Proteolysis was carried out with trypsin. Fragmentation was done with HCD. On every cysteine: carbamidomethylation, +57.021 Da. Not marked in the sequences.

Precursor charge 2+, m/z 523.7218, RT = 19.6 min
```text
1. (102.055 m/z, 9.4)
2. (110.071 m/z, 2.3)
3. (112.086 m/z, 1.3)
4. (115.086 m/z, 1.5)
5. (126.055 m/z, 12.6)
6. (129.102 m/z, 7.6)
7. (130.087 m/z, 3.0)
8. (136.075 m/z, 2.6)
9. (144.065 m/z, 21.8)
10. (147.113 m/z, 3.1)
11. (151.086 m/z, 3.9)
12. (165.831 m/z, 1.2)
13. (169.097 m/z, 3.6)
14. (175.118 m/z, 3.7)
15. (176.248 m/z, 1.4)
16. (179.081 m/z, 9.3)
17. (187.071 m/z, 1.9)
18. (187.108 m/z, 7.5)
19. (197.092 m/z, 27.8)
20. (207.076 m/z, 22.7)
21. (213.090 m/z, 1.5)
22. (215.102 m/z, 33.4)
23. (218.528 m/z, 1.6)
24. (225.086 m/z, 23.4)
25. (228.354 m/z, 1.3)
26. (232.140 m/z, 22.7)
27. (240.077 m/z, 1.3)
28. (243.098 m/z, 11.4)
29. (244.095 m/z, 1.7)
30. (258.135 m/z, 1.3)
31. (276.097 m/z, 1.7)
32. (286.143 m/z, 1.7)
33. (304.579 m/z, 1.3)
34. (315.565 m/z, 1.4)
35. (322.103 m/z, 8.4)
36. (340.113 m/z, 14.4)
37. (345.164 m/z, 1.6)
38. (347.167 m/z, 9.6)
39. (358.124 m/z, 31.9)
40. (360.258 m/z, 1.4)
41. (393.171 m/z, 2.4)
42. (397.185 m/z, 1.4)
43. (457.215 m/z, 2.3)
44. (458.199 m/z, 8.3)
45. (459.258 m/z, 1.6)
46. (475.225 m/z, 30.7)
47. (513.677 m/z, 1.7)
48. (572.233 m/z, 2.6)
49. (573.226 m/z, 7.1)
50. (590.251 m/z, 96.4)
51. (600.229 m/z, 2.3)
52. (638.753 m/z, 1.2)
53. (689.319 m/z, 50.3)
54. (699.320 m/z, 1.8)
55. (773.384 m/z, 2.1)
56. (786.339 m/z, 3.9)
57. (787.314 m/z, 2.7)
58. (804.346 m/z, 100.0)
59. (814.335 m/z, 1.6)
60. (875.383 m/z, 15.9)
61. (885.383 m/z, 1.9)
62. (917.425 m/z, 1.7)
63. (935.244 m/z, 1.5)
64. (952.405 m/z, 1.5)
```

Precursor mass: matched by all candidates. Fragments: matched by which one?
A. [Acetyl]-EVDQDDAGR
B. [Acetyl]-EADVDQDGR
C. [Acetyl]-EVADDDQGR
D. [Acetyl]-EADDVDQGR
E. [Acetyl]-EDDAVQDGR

B, peptide [Acetyl]-EADVDQDGR.

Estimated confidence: 0.99
Annotated peaks:
175.118: y1
232.140: y2
347.167: y3
475.225: y4
590.251: y5
689.319: y6
345.164: y6(2+)
804.346: y7
875.383: y8
243.098: b2
358.124: b3
457.215: y4-H2O
458.199: y4-NH3
573.226: y5-NH3
786.339: y7-H2O
787.314: y7-NH3
225.086: b2-H2O
340.113: b3-H2O
144.065: a1
215.102: a2
187.071: int. AD
102.055: E immonium
112.086: R-NH3 immonium